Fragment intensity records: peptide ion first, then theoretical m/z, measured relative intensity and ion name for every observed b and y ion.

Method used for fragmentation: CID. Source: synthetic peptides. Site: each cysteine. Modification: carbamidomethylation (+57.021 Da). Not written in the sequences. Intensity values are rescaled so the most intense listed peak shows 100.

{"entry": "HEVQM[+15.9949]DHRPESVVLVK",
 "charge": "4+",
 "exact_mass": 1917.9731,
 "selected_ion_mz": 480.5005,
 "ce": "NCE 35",
 "mz": [147.113, 180.136, 183.592, 229.670, 246.181, 247.622, 267.109, 279.205, 298.457, 321.139, 322.721, 350.491, 359.265, 366.177, 378.653, 382.842, 387.242, 388.568, 425.856, 426.910, 435.768, 447.182, 454.867, 458.334, 487.889, 494.236, 513.819, 518.608, 520.912, 525.233, 551.631, 557.402, 558.607, 573.759, 582.348, 594.645, 638.280, 639.862, 641.271, 644.434, 681.796, 713.380, 731.331, 756.298, 773.477, 777.409, 780.865, 837.407, 870.529, 886.941, 891.464, 893.357, 1026.631, 1049.458],
 "intensity": [11, 1, 1, 2, 7, 4, 7, 2, 2, 3, 2, 3, 14, 9, 2, 7, 5, 66, 8, 9, 18, 4, 11, 29, 13, 13, 17, 3, 54, 6, 20, 5, 33, 8, 46, 19, 3, 10, 2, 7, 9, 14, 29, 12, 5, 3, 100, 76, 2, 1, 1, 1, 1, 1],
 "ann": ["y1", "y3 2+", "b3 2+", "y4 2+", "y2", "b4 2+", "b2", "y5 2+", "b7 3+", "b5 2+", "y6 2+", "b8 3+", "y3", "b3", "b6 2+", "b9 3+", "y7 2+", "y10 3+", "b10 3+", "y11 3+", "y8 2+", "b7 2+", "b11 3+", "y4", "b12 3+", "b4", "y9 2+", "y13 3+", "b13 3+", "b8 2+", "y14 3+", "y5", "b14 3+", "b9 2+", "y10 2+", "y15 3+", "b10 2+", "y11 2+", "b5", "y6", "b11 2+", "y12 2+", "b12 2+", "b6", "y7", "y13 2+", "b13 2+", "b14 2+", "y8", "b15 2+", "y15 2+", "b7", "y9", "b8"]}

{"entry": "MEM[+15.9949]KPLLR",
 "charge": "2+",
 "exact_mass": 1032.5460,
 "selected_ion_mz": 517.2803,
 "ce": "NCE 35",
 "mz": [175.119, 249.674, 261.090, 288.203, 313.721, 317.140, 373.682, 387.239, 401.287, 408.126, 430.224, 451.760, 498.340, 536.221, 626.435, 633.273, 746.358, 773.470, 859.442, 902.513],
 "intensity": [10, 1, 16, 3, 1, 1, 1, 94, 3, 12, 1, 6, 100, 7, 26, 1, 2, 23, 13, 7],
 "ann": ["y1", "y4 2+", "b2", "y2", "y5 2+", "b5 2+", "b6 2+", "y6 2+", "y3", "b3", "b7 2+", "y7 2+", "y4", "b4", "y5", "b5", "b6", "y6", "b7", "y7"]}

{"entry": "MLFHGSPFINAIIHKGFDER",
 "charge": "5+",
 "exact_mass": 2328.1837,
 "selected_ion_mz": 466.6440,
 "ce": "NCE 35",
 "mz": [175.119, 210.098, 245.132, 251.129, 265.133, 283.632, 293.644, 296.816, 304.162, 312.143, 334.510, 337.160, 372.205, 376.190, 385.686, 392.200, 395.884, 419.188, 433.898, 444.720, 459.221, 471.593, 515.763, 520.616, 526.947, 529.259, 552.967, 557.804, 566.257, 569.645, 572.784, 586.281, 588.652, 593.322, 600.985, 608.303, 623.278, 637.675, 646.671, 650.344, 664.845, 673.313, 676.017, 695.694, 706.886, 721.387, 733.388, 751.373, 770.365, 780.420, 872.462, 882.474, 888.432, 917.434, 956.009, 969.503, 1001.516, 1013.522, 1030.518, 1144.561, 1215.598],
 "intensity": [5, 1, 21, 9, 3, 3, 3, 4, 35, 2, 17, 15, 46, 18, 7, 4, 21, 5, 38, 54, 19, 3, 14, 10, 8, 3, 25, 98, 7, 26, 63, 11, 3, 64, 12, 100, 11, 2, 3, 58, 13, 16, 1, 1, 5, 2, 1, 9, 1, 1, 1, 1, 1, 7, 1, 1, 1, 1, 1, 1, 1],
 "ann": ["y1", "y3 2+", "b2", "y6 3+", "b4 2+", "y4 2+", "b5 2+", "y7 3+", "y2", "y5 2+", "y8 3+", "b6 2+", "y9 3+", "y6 2+", "b7 2+", "b3", "y10 3+", "y3", "y11 3+", "y7 2+", "b8 2+", "y12 3+", "b9 2+", "y13 3+", "b14 3+", "b4", "y14 3+", "y9 2+", "y4", "b15 3+", "b10 2+", "b5", "b16 3+", "y10 2+", "y16 3+", "b11 2+", "y5", "b17 3+", "y17 3+", "y11 2+", "b12 2+", "b6", "b18 3+", "y18 3+", "y12 2+", "b13 2+", "y19 3+", "y6", "b7", "y13 2+", "y15 2+", "b16 2+", "y7", "b8", "b17 2+", "y17 2+", "y8", "b18 2+", "b9", "b10", "b11"]}

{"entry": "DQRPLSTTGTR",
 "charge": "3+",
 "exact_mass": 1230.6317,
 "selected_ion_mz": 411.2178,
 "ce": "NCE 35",
 "mz": [167.098, 175.119, 200.601, 217.622, 244.093, 249.127, 268.145, 276.167, 305.669, 311.661, 333.188, 349.185, 368.203, 399.709, 416.730, 434.236, 450.233, 478.743, 494.780, 497.247, 529.267, 535.283, 558.810, 610.331, 622.315, 697.363, 735.400, 798.410, 832.452, 956.480],
 "intensity": [1, 1, 1, 1, 1, 1, 1, 1, 1, 1, 6, 2, 1, 100, 1, 4, 3, 1, 5, 1, 1, 2, 1, 1, 1, 1, 1, 1, 1, 1],
 "ann": ["y3 2+", "y1", "b3 2+", "y4 2+", "b2", "b4 2+", "y5 2+", "y2", "b5 2+", "y6 2+", "y3", "b6 2+", "y7 2+", "b7 2+", "y8 2+", "y4", "b8 2+", "b9 2+", "y9 2+", "b4", "b10 2+", "y5", "y10 2+", "b5", "y6", "b6", "y7", "b7", "y8", "b9"]}

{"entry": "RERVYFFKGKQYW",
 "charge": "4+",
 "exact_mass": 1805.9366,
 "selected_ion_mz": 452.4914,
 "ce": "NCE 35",
 "mz": [181.112, 205.097, 221.630, 235.466, 270.482, 271.164, 286.151, 312.661, 319.504, 333.512, 341.171, 352.696, 368.160, 376.210, 395.217, 426.230, 437.916, 480.602, 496.219, 499.764, 507.938, 541.320, 550.952, 552.287, 563.811, 592.322, 624.314, 633.819, 656.370, 681.336, 683.353, 704.384, 720.399, 761.404, 809.430, 851.452, 956.499, 998.521],
 "intensity": [1, 17, 3, 1, 1, 1, 2, 1, 1, 1, 2, 2, 5, 3, 16, 15, 24, 27, 1, 31, 1, 100, 1, 3, 27, 3, 1, 3, 11, 18, 5, 1, 2, 1, 1, 1, 1, 1],
 "ann": ["b4 3+", "y1", "b3 2+", "b5 3+", "y6 3+", "b4 2+", "b2", "y4 2+", "y7 3+", "b7 3+", "y5 2+", "b5 2+", "y2", "b8 3+", "b9 3+", "b6 2+", "b10 3+", "b11 3+", "y3", "b7 2+", "y11 3+", "b4", "y12 3+", "y8 2+", "b8 2+", "b9 2+", "y4", "y9 2+", "b10 2+", "y5", "y10 2+", "b5", "b11 2+", "y11 2+", "y6", "b6", "y7", "b7"]}

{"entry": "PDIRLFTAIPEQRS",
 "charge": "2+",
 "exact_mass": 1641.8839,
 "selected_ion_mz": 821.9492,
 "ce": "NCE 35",
 "mz": [262.151, 326.171, 390.210, 422.240, 451.241, 457.758, 482.272, 514.300, 519.252, 581.317, 595.356, 616.305, 627.348, 659.367, 691.377, 715.909, 729.389, 742.425, 769.428, 773.423, 800.426, 843.472, 901.474, 914.509, 1027.594, 1048.542, 1124.646, 1161.626, 1253.689, 1317.727, 1381.747],
 "intensity": [1, 1, 4, 1, 1, 1, 1, 1, 1, 1, 1, 2, 1, 1, 1, 100, 1, 1, 2, 1, 1, 1, 1, 1, 2, 1, 1, 1, 3, 1, 1],
 "ann": ["y2", "b3", "y3", "b7 2+", "y8 2+", "b8 2+", "b4", "b9 2+", "y4", "y10 2+", "b5", "y5", "b11 2+", "y11 2+", "b12 2+", "y12 2+", "y6", "b6", "b13 2+", "y13 2+", "y7", "b7", "y8", "b8", "b9", "y9", "b10", "y10", "b11", "y11", "b12"]}

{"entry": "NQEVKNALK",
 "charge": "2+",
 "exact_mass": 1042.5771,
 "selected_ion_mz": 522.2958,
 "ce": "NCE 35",
 "mz": [147.113, 223.142, 243.109, 260.197, 300.161, 331.234, 357.182, 372.151, 392.701, 401.245, 445.277, 449.243, 465.274, 471.220, 573.372, 599.315, 672.440, 713.358, 784.395, 801.483, 897.479, 929.541],
 "intensity": [2, 1, 41, 12, 1, 8, 2, 33, 9, 3, 33, 11, 23, 27, 40, 2, 58, 6, 26, 100, 47, 1],
 "ann": ["y1", "y4 2+", "b2", "y2", "b5 2+", "y3", "b6 2+", "b3", "b7 2+", "y7 2+", "y4", "b8 2+", "y8 2+", "b4", "y5", "b5", "y6", "b6", "b7", "y7", "b8", "y8"]}